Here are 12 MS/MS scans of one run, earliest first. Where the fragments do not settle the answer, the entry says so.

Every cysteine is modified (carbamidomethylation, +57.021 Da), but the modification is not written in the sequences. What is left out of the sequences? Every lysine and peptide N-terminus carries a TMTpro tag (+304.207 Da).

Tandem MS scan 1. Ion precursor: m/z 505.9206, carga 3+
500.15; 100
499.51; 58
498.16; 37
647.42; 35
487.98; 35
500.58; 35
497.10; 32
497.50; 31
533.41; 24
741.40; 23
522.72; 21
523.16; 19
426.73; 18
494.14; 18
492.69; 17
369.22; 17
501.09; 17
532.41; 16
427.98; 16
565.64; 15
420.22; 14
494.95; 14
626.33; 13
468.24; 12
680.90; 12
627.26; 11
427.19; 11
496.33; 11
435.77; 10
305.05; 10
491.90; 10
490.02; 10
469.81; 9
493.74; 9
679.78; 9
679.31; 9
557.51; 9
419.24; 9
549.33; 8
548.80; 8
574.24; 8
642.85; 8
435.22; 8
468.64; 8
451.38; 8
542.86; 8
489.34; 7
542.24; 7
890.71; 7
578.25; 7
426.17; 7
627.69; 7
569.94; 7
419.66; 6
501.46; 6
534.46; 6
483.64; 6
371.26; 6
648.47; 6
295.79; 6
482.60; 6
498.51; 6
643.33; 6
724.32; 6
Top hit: NLN[Deamidated]QDQEHGR
Posterior probability: 0.70
Other candidates: N[Deamidated]LNQDQEHGR - 0.25
Fragment matches (first sequence):
369.22 → y3+
498.16 → y4+
626.33 → y5+
741.40 → y6+
371.26 → y6++
435.22 → y7++
492.69 → y8++
549.33 → y9++
419.24 → b1+
532.41 → b2+
647.42 → b3+
574.24 → b7++
642.85 → b8++
724.32 → y6-NH3+
500.15 → precursor-H2O+++
648.47 → b3+ 13C

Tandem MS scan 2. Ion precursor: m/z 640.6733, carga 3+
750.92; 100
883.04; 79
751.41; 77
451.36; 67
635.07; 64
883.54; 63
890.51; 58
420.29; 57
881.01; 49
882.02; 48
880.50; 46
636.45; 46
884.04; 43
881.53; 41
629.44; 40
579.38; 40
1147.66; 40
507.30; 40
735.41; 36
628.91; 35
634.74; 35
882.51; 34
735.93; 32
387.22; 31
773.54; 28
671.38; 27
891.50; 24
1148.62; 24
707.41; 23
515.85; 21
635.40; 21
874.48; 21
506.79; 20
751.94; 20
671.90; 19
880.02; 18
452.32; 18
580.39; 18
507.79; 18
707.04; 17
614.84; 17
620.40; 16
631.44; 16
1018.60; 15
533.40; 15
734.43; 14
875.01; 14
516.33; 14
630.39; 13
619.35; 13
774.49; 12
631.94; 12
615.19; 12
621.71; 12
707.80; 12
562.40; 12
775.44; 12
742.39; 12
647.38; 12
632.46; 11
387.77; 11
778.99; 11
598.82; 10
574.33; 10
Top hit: N[Deamidated]LNQDQEHGQK
Posterior probability: 0.98
Fragment matches:
451.36 → y1+
579.38 → y2+
636.45 → y3+
773.54 → y4+
515.85 → y6++
750.92 → y10++
420.29 → b1+
533.40 → b2+
647.38 → b3+
890.51 → b5+
1018.60 → b6+
1147.66 → b7+
574.33 → b7++
671.38 → b9++
735.41 → b10++
562.40 → y2-NH3+
629.44 → b3-H2O+
619.35 → a3+ or y3-NH3+
635.07 → precursor-H2O+++
452.32 → y1+ 13C
580.39 → y2+ 13C
774.49 → y4+ 13C
891.50 → b5+ 13C
1148.62 → b7+ 13C

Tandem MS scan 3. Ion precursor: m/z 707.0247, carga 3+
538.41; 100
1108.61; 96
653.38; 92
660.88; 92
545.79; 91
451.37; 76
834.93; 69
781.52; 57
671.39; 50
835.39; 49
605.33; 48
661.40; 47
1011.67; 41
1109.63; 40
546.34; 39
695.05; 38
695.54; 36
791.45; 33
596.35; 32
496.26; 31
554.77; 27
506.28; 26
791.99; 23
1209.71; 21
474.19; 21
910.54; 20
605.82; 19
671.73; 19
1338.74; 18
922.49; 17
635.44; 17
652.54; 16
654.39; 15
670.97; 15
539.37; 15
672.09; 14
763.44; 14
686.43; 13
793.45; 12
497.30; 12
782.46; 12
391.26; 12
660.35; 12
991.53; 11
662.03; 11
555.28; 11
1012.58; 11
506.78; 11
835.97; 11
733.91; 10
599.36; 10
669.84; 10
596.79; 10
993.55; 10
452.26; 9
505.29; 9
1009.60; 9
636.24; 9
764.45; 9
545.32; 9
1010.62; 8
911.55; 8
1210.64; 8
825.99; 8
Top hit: TGN[Deamidated]SQESVTEQDSK
Posterior probability: 0.55
Other candidates: TGNSQ[Deamidated]ESVTEQDSK - 0.40
Fragment matches (first sequence):
451.37 → y1+
538.41 → y2+
653.38 → y3+
781.52 → y4+
391.26 → y4++
910.54 → y5+
1011.67 → y6+
506.28 → y6++
599.36 → y8++
793.45 → b5+
922.49 → b6+
1009.60 → b7+
505.29 → b7++
1108.61 → b8+
554.77 → b8++
1209.71 → b9+
605.33 → b9++
1338.74 → b10+
669.84 → b10++
733.91 → b11++
791.45 → b12++
834.93 → b13++
635.44 → y3-H2O+
763.44 → y4-H2O+
993.55 → y6-H2O+
991.53 → b7-H2O+
496.26 → b7-H2O++
545.79 → b8-H2O++
596.35 → b9-H2O++
660.88 → b10-H2O++
825.99 → b13-H2O++
452.26 → y1+ 13C
539.37 → y2+ 13C
636.24 → y3-H2O+ 13C
654.39 → y3+ 13C
782.46 → y4+ 13C
911.55 → y5+ 13C
1012.58 → y6+ 13C
1109.63 → b8+ 13C
1210.64 → b9+ 13C

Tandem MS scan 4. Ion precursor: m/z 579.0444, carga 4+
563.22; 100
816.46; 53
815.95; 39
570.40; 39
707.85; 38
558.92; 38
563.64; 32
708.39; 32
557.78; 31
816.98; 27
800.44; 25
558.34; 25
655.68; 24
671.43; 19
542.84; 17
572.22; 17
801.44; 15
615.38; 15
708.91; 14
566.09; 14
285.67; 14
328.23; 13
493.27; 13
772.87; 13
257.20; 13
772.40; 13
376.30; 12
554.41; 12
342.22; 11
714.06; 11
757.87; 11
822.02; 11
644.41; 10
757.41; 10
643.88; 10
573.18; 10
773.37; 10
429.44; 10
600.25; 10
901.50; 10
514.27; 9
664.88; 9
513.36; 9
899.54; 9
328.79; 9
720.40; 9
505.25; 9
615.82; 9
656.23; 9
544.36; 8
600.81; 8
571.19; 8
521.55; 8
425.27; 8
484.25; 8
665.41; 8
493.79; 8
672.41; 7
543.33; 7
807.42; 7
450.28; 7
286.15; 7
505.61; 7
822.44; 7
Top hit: AHGISSQEN[Deamidated]GQVEVM[Oxidation]LHR
Posterior probability: 0.98
Fragment matches:
425.27 → y3+
572.22 → y4+
671.43 → y5+
800.44 → y6+
899.54 → y7+
450.28 → y7++
542.84 → y9++
600.25 → y10++
664.88 → y11++
772.40 → y13++
815.95 → y14++
376.30 → b1+
513.36 → b2+
257.20 → b2++
570.40 → b3+
285.67 → b3++
342.22 → b4++
429.44 → b6++
493.27 → b7++
557.78 → b8++
615.38 → b9++
643.88 → b10++
707.85 → b11++
757.41 → b12++
822.02 → b13++
672.41 → y5+ 13C
801.44 → y6+ 13C

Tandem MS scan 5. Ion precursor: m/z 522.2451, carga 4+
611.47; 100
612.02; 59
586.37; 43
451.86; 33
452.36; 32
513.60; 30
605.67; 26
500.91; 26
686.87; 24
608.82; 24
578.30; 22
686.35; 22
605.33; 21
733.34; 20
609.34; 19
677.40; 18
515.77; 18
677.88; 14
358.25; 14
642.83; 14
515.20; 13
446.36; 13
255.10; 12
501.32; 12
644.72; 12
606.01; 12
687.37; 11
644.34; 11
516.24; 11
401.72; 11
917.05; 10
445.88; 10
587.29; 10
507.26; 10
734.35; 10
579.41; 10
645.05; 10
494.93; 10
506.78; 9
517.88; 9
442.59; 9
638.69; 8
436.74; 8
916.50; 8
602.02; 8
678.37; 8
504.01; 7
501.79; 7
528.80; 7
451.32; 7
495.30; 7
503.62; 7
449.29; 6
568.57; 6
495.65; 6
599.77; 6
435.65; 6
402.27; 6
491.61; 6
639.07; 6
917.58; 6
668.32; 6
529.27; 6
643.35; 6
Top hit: GSEHSLDGEHFAMEVH
Posterior probability: 0.99
Fragment matches:
255.10 → y2+
515.20 → y4+
733.34 → y6+
435.65 → y7++
528.80 → y9++
642.83 → y11++
686.35 → y12++
449.29 → b2+
578.30 → b3+
358.25 → b4++
401.72 → b5++
515.77 → b7++
608.82 → b9++
916.50 → b14++
611.47 → b14+++
599.77 → b9-H2O++
668.32 → b10-H2O++
451.86 → b10+++ or y12-H2O+++
586.37 → y10++ or y5+
677.40 → b10++ or y12-H2O++
517.88 → precursor-H2O++++
579.41 → b3+ 13C
734.35 → y6+ 13C

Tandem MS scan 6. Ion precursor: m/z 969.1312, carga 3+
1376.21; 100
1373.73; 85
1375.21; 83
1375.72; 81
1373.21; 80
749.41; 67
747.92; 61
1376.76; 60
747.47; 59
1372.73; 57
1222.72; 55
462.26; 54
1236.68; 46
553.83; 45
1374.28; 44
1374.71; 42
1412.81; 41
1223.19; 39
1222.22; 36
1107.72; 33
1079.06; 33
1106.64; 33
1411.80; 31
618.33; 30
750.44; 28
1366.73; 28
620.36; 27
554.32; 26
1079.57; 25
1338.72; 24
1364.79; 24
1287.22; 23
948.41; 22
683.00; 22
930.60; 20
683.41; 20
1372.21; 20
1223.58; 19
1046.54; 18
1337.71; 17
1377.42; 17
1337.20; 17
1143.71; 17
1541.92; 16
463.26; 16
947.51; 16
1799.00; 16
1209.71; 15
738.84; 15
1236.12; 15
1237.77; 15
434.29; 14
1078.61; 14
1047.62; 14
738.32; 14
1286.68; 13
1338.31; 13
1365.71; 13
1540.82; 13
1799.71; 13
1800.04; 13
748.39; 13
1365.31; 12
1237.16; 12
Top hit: EGEEPTVYSDEEEPKDESAR selected as M+1
Posterior probability: 0.85
Other candidates: anything else - 0.15
Fragment matches:
462.26 → y4+
1106.64 → y7+
553.83 → y7++
618.33 → y8++
1364.79 → y9+
683.00 → y9++
747.47 → y10++
1078.61 → y16++
1236.12 → y19++
434.29 → b1+
620.36 → b3+
749.41 → b4+
947.51 → b6+
1046.54 → b7+
1209.71 → b8+
1411.80 → b10+
1540.82 → b11+
1799.00 → b13+
948.41 → b14++
1222.22 → b16++
1286.68 → b17++
750.44 → b4+ 13C
1047.62 → b7+ 13C

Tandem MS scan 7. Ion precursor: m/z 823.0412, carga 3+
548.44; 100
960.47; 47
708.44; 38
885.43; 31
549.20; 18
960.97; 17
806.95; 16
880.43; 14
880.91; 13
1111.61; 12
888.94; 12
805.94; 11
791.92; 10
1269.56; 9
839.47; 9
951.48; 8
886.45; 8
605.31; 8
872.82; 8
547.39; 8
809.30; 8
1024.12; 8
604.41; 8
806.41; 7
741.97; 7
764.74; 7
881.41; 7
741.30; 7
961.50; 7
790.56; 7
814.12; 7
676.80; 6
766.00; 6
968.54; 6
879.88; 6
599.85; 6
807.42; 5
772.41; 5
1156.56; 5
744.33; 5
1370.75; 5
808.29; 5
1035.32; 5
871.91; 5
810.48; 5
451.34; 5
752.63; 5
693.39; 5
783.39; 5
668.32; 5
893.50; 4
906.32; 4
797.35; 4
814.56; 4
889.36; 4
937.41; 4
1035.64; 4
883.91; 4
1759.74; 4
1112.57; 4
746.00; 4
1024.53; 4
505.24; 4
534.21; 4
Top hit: SM[Oxidation]EGCPEGTTEEMCPK
Posterior probability: 0.99
Fragment matches:
451.34 → y1+
548.44 → y2+
708.44 → y3+
839.47 → y4+
968.54 → y5+
599.85 → y7++
791.92 → y11++
668.32 → b3+
885.43 → b5+
1111.61 → b7+
1269.56 → b9+
1370.75 → b10+
1759.74 → b13+
880.43 → b13++
960.47 → b14++
676.80 → b10-H2O++
805.94 → b12-H2O++
951.48 → y5-NH3+ or b14-H2O++
886.45 → b5+ 13C
1112.57 → b7+ 13C

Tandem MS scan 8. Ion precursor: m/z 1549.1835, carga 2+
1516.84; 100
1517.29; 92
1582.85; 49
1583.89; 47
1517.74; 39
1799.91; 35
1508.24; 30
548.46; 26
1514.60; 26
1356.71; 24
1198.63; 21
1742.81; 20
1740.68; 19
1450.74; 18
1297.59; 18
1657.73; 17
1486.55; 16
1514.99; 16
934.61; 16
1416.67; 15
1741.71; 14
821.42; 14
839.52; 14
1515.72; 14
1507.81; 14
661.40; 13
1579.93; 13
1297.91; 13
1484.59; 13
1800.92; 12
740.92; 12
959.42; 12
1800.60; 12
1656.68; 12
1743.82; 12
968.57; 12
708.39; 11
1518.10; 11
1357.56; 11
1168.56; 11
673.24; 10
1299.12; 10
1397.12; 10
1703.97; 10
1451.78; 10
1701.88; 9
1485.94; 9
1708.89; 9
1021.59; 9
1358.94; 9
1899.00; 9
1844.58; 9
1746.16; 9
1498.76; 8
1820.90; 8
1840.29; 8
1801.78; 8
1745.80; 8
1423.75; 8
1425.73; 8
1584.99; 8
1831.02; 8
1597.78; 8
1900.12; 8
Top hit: CPVCLSM[Oxidation]EGCPEGTTEEMCPK selected as M+1
Posterior probability: 0.99
Fragment matches:
548.46 → y2+
708.39 → y3+
839.52 → y4+
968.57 → y5+
1198.63 → y7+
1356.71 → y9+
1582.85 → y11+
1742.81 → y12+
1799.91 → y13+
661.40 → b3+
821.42 → b4+
934.61 → b5+
1021.59 → b6+
1168.56 → b7+
1297.59 → b8+
1514.60 → b10+
1740.68 → b12+
1899.00 → b14+
1357.56 → y9+ 13C
1583.89 → y11+ 13C
1741.71 → b12+ 13C
1743.82 → y12+ 13C
1900.12 → b14+ 13C

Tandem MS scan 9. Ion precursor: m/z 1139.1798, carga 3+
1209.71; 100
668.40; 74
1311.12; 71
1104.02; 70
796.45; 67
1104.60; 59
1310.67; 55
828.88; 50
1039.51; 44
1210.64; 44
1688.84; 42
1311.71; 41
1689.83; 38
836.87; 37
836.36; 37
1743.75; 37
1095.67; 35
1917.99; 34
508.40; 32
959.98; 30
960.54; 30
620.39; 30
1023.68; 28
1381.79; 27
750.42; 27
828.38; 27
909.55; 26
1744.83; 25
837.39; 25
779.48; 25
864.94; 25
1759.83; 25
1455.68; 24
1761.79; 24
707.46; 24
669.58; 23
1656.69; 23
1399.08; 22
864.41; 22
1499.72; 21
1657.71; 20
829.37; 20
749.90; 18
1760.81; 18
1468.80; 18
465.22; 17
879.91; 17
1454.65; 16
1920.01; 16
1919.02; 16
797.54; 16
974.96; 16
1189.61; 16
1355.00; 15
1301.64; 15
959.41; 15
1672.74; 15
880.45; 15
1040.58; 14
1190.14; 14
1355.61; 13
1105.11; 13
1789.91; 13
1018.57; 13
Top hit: TDVSGNCGIGDSGYTQ[Deamidated]CEADNLQCGK
Posterior probability: 0.65
Other candidates: anything else - 0.35
Fragment matches:
508.40 → y2+
668.40 → y3+
796.45 → y4+
909.55 → y5+
1023.68 → y6+
1209.71 → y8+
749.90 → y10++
864.94 → y12++
974.96 → y14++
1018.57 → y15++
1104.60 → y17++
1189.61 → y19++
1355.00 → y22++
1399.08 → y23++
620.39 → b3+
707.46 → b4+
1095.67 → b8+
1917.99 → b16+
959.41 → b16++
1039.51 → b17++
1104.02 → b18++
1310.67 → b22++
1454.65 → b24++
779.48 → y4-NH3+
1301.64 → b22-H2O++
669.58 → y3+ 13C
797.54 → y4+ 13C
1210.64 → y8+ 13C
1919.02 → b16+ 13C

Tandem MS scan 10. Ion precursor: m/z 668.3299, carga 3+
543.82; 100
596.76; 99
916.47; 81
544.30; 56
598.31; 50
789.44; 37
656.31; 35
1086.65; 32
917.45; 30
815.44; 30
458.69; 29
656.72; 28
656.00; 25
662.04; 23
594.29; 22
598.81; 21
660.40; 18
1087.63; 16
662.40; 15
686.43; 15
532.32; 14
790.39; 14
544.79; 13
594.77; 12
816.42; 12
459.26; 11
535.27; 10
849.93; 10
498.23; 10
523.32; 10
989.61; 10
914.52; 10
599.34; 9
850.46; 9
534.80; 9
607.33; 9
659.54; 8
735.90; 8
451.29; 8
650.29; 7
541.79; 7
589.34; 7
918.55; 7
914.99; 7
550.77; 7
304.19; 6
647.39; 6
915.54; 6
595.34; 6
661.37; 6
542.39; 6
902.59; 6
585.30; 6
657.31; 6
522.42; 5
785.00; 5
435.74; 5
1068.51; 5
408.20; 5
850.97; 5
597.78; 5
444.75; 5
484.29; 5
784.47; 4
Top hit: SMYETPSLEQDLER selected as M+1
Posterior probability: 0.99
Fragment matches:
304.19 → y2+
532.32 → y4+
660.40 → y5+
789.44 → y6+
902.59 → y7+
989.61 → y8+
1086.65 → y9+
543.82 → y9++
594.29 → y10++
523.32 → b2+
686.43 → b3+
815.44 → b4+
916.47 → b5+
550.77 → b7++
607.33 → b8++
735.90 → b10++
849.93 → b12++
914.52 → b13++
534.80 → y9-H2O++
541.79 → b7-H2O++
598.31 → b8-H2O++
784.47 → b11-H2O++
662.04 → precursor-H2O+++
661.37 → y5+ 13C
790.39 → y6+ 13C
816.42 → b4+ 13C
917.45 → b5+ 13C
1087.63 → y9+ 13C

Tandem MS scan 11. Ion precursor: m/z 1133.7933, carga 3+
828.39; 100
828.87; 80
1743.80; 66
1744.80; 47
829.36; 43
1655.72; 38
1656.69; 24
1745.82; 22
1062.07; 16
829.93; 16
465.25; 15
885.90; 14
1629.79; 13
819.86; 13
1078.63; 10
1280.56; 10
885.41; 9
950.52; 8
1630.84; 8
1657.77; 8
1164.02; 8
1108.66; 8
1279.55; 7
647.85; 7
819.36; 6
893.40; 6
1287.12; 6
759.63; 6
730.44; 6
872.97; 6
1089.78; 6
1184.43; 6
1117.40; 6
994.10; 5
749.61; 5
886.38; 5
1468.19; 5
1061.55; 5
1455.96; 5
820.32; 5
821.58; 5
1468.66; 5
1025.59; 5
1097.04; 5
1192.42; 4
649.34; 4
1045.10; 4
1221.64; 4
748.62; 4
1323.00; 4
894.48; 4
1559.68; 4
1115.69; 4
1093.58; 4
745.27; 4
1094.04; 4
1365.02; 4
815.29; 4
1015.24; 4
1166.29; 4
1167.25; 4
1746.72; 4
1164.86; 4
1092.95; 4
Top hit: CPPAYGQCM[Oxidation]MLN[Deamidated]PPNYCEMDGQCER
Posterior probability: 0.45
Other candidates: CPPAYGQCMM[Oxidation]LN[Deamidated]PPNYCEMDGQCER - 0.20; CPPAYGQCM[Oxidation]MLNPPN[Deamidated]YCEMDGQCER - 0.20; anything else - 0.15
Fragment matches (first sequence):
649.34 → y5+
1184.43 → y9+
1655.72 → y13+
828.39 → y13++
885.90 → y14++
1468.19 → y24++
465.25 → b1+
730.44 → b4+
893.40 → b5+
950.52 → b6+
1078.63 → b7+
1629.79 → b11+
872.97 → b12++
1108.66 → b16++
819.36 → y13-H2O++
1061.55 → b7-NH3+
1221.64 → b8-NH3+
894.48 → b5+ 13C
1630.84 → b11+ 13C
1656.69 → y13+ 13C

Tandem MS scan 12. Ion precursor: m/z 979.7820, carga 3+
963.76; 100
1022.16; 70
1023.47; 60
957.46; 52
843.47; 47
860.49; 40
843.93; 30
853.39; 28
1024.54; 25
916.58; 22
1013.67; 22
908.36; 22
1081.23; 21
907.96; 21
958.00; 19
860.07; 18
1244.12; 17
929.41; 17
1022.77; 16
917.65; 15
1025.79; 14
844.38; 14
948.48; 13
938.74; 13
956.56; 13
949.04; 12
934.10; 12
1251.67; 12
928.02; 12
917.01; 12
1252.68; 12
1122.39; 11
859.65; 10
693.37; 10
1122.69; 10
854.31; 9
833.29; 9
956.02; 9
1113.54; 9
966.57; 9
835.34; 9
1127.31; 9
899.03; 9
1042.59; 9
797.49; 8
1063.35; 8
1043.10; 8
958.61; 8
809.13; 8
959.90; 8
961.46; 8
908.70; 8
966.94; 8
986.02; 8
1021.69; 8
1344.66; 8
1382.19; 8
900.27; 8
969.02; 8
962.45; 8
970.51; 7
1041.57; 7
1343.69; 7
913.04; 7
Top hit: ESFEGQMTEDNIEVGICNEAGFR selected as M+1
Posterior probability: 0.85
Other candidates: anything else - 0.15
Fragment matches:
693.37 → y6+
853.39 → y7+
966.57 → y8+
1023.47 → y9+
1251.67 → y11+
1113.54 → b7+
1343.69 → b9+
843.47 → b12++
907.96 → b13++
957.46 → b14++
986.02 → b15++
1244.12 → b19++
969.02 → y17-H2O++
899.03 → b13-H2O++
797.49 → b4+ or y14++
948.48 → y8-H2O+ or b14-H2O++
1122.39 → y10+ or b17++
1024.54 → y9+ 13C
1252.68 → y11+ 13C
1344.66 → b9+ 13C

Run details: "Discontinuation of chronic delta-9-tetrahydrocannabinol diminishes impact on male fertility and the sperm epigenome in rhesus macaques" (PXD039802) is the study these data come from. Species: Macaca mulatta. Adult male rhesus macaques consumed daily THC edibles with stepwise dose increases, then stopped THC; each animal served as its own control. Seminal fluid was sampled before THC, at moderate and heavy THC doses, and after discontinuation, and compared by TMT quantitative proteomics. Cleavage enzyme: trypsin. Measured on Orbitrap Fusion. Fragment m/z values are accurate only to about 0.5.